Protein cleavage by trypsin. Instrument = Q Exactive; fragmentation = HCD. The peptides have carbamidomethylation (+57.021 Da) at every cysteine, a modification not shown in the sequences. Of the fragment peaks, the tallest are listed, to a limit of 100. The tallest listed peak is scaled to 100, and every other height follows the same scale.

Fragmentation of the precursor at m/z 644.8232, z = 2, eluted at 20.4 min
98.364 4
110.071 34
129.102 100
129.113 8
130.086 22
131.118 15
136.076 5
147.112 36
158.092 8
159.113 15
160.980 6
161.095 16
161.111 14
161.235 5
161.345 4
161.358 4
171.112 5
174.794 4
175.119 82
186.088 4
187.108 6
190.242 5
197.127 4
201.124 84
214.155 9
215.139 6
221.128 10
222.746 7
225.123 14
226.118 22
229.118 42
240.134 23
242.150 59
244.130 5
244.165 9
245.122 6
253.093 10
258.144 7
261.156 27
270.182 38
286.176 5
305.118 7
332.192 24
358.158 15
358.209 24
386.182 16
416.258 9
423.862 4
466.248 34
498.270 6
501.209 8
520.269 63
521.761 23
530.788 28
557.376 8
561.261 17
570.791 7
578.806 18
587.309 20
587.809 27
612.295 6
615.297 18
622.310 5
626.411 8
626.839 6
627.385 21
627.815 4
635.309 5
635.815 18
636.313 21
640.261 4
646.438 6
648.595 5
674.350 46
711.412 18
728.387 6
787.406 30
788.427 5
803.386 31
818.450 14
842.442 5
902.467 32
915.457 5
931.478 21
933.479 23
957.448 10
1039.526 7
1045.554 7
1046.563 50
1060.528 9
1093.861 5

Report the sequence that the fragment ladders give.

The neutral mass calculated from the precursor m/z 644.8232 and charge 2+ is 1287.632 Da.

y ions in order from the C-terminus, measured from water plus a proton (19.018):
y1 147.112: +128.094 = K
y2 261.156: +114.044 = N
y3 332.192: +71.036 = A
y5 561.261: +229.069 = a gap that may be D + N (this step gives no order)
y6 674.350: +113.089 = L/I
y7 803.386: +129.036 = E
y8 931.478: +128.092 = K
y9 1060.528: +129.050 = E
Beyond the last y ion, up to the whole peptide (MH+): 228.11 = a gap that may be D + L/I, or E + V, or M + P (this step gives no order)

From the N-terminus, the b series, with one proton (1.007) as its origin:
b2 229.118: +228.111 = a gap that may be D + L/I, or E + V, or M + P (this step gives no order)
b3 358.158: +129.040 = E
b5 615.297: +257.139 = a gap that may be E + K, or R + T (this step gives no order)
b6 728.387: +113.090 = L/I
b8 957.448: +229.061 = a gap that may be D + N (this step gives no order)
Difference between MH+ less water and the last b ion: 313.18 = residues not identified by this step

Together the steps give [228.111 Da]EKEL[229.061 Da]ANK, with each open stretch written as its mass. Read L as L or I.

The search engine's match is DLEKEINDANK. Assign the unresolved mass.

228.111 = DL (calculated 228.111)
229.061 = ND (calculated 229.070)
The peptide's calculated mass is 1287.631 Da.

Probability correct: 0.99
Assigned peaks:
129.102  y1-H2O
130.086  y1-NH3
147.112  y1
201.124  a2
229.118  b2
244.130  y2-NH3
261.156  y2
332.192  y3
358.158  b3
466.248  y8²⁺
521.761  y9-H2O²⁺
561.261  y5
587.309  y10²⁺
587.809  y10²⁺+i
615.297  b5
635.815  parent-H2O²⁺
636.313  parent-NH3²⁺
674.350  y6
728.387  b6
803.386  y7
931.478  y8
957.448  b8
1060.528  y9